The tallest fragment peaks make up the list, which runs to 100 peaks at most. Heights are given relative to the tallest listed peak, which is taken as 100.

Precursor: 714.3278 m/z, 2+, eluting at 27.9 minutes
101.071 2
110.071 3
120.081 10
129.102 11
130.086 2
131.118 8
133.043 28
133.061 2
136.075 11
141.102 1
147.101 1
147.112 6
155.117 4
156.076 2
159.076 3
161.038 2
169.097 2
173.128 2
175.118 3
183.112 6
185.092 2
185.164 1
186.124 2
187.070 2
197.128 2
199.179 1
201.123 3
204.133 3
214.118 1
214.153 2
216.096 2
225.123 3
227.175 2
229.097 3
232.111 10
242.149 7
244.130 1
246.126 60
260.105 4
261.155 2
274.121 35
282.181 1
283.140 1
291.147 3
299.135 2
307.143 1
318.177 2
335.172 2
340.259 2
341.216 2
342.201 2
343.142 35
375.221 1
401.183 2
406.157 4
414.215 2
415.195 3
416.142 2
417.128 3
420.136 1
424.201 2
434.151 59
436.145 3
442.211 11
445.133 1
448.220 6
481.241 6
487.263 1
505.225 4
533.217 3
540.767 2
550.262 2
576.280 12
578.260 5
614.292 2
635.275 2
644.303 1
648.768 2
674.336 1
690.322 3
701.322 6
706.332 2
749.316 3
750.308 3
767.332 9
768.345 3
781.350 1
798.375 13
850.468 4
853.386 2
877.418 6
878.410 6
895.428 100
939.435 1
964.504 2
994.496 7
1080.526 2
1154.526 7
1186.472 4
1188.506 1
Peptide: C(+57.02)LC(+57.02)VPPGYYGNK - 0.99
Formula: C63H94N16O18S2
Calculated monoisotopic mass: 1426.6373 Da
Share of listed intensity explained: 64%
Cleavages seen: 10 of 11
Measured neutral mass: 1426.641 Da
Order not fixed by the main ion series: C1-L2
Peak labels:
- y1, 147.112
- y2, 261.155
- y3, 318.177
- y4, 481.241
- y5, 644.303
- y6, 701.322
- y7, 798.375
- y8, 895.428
- y8(2+), 448.220
- y9, 994.496
- y10, 1154.526
- b2, 274.121
- b3, 434.151
- b4, 533.217
- y1-H2O, 129.102
- y1-NH3, 130.086
- y2-NH3, 244.130
- y7-NH3, 781.350
- y8-NH3, 878.410
- b3-H2O, 416.142
- a1, 133.043
- a2, 246.126
- a3, 406.157
- a4, 505.225
- internal VP, 197.128
- internal C(+57.02)V-CO, 232.111
- internal C(+57.02)V, 260.105
- internal PPGY, 415.195
- internal PPGYY, 578.260
- imm. Y, 136.075

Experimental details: Sample organism: Arabidopsis thaliana. Experimental condition: material: anthers; time: flower stage 12-15; genotype: QQS overexpression (35S:QQS-GFP); extract: anti-GFP immunoprecipitation. The digestion used trypsin. Setup: LTQ, HCD.